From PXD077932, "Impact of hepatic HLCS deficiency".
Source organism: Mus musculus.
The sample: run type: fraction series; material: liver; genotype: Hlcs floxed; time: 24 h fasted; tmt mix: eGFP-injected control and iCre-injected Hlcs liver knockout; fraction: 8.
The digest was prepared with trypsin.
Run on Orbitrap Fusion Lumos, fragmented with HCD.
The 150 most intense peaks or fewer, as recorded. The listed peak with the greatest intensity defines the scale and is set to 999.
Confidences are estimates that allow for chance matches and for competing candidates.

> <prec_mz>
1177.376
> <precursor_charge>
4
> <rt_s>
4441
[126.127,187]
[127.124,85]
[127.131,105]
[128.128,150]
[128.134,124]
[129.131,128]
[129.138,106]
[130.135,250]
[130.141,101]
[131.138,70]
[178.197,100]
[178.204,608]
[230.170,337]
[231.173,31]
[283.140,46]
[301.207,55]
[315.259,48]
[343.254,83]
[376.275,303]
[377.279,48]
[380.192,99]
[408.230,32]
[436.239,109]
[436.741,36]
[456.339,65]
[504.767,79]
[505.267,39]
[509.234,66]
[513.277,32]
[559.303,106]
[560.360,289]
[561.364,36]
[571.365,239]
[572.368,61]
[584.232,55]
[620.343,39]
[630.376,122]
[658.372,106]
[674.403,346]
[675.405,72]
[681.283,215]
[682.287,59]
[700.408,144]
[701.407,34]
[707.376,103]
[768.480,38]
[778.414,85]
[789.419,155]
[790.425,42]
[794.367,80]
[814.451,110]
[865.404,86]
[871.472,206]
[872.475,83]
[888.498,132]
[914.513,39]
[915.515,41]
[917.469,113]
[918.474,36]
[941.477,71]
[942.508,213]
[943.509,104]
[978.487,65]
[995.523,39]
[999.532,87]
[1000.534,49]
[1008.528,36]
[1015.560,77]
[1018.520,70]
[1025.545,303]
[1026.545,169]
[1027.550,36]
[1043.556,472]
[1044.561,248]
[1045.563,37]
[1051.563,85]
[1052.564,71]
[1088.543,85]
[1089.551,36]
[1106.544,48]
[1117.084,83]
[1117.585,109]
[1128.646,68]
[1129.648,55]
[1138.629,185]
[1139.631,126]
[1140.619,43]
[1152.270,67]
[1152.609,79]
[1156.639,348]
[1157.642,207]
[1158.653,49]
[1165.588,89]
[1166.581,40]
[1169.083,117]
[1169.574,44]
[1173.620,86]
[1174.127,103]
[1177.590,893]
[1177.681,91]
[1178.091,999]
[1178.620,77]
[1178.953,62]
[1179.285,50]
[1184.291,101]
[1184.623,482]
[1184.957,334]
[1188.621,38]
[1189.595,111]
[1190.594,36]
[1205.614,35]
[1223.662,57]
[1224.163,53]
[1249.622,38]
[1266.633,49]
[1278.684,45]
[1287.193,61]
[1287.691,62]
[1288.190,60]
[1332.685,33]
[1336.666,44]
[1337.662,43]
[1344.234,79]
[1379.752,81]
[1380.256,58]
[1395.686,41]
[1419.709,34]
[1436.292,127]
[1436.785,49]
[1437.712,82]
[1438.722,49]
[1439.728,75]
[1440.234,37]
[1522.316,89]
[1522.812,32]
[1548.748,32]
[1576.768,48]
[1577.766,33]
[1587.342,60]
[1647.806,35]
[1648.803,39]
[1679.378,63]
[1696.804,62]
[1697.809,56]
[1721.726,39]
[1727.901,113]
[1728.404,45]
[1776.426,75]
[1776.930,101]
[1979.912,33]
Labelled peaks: 376.275 -> y1, 560.360 -> y3, 674.403 -> y4, 888.498 -> y6, 1051.563 -> y7, 1188.621 -> y8, 1117.084 -> y17^2, 1173.620 -> y18^2, 1287.193 -> y20^2, 1184.291 -> y30^3, 343.254 -> b1, 456.339 -> b2, 571.365 -> b3, 700.408 -> b4, 814.451 -> b5, 871.472 -> b6, 942.508 -> b7, 1043.556 -> b8, 1156.639 -> b9, 436.239 -> y6-NH3^2, 1419.709 -> y10-NH3, 917.469 -> y14-NH3^2, 995.523 -> y15-NH3^2, 1278.684 -> y20-NH3^2, 1025.545 -> b8-H2O, 1138.629 -> b9-H2O, 315.259 -> a1, 914.513 -> a7, 1015.560 -> a8, 1128.646 -> a9, 283.140 -> internal PGQ, 380.192 -> internal PPGQ, 509.234 -> internal PPGQE, 584.232 -> internal PGQEGD, 230.170 -> cleaved tag, 126.127 -> tag reporter, 127.124 -> tag reporter, 127.131 -> tag reporter, 128.128 -> tag reporter, 128.134 -> tag reporter, 129.131 -> tag reporter, 129.138 -> tag reporter, 130.135 -> tag reporter, 130.141 -> tag reporter, 131.138 -> tag reporter, 231.173 -> cleaved tag iso1, 377.279 -> y1 iso1, 436.741 -> y6-NH3^2 iso1, 561.364 -> y3 iso1, 572.368 -> b3 iso1, 675.405 -> y4 iso1, 701.407 -> b4 iso1, 872.475 -> b6 iso1, 915.515 -> a7 iso1, 943.509 -> b7 iso1, 1026.545 -> b8-H2O iso1, 1027.550 -> b8-H2O iso2, 1044.561 -> b8 iso1, 1045.563 -> b8 iso2, 1052.564 -> y7 iso1, 1117.585 -> y17^2 iso1, 1129.648 -> a9 iso1, 1139.631 -> b9-H2O iso1, 1157.642 -> b9 iso1, 1158.653 -> b9 iso2, 1174.127 -> y18^2 iso1, 1287.691 -> y20^2 iso1, 1288.190 -> y20^2 iso2
Peptide: (tmt)-ILDENGATLPPGQEGDIALQVLPERPFGLFTHYVDNPSK(tmt)
Match confidence: 0.99
Mods: a TMT 6/10/11-plex tag on the N-terminus and a TMT 6/10/11-plex tag on K39
Chemical formula: C208[13C]8H335N51[15N]2O64
Calculated mass: 4705.4798 Da
Matched intensity: 50%
Cleavages seen: 18 of 38
Protein match: Acyl-coenzyme A synthetase ACSM3, mitochondrial (Acsm3, Q3UNX5)
Organism: Mus musculus
Further peaks fit a co-eluting peptide: (tmt)-AGSNVMQTFTFYASEDK(tmt) (2+, m/z 1177.59): 559.303 -> b4, 620.343 -> y3, 658.372 -> b5, 707.376 -> y4, 778.414 -> y5, 941.477 -> y6, 1018.520 -> b8, 1088.543 -> y7, 1165.588 -> b9, 1189.595 -> y8, 1266.633 -> b10, 1336.666 -> y9, 1437.712 -> y10, 1576.768 -> b12, 1647.806 -> b13, 1696.804 -> y12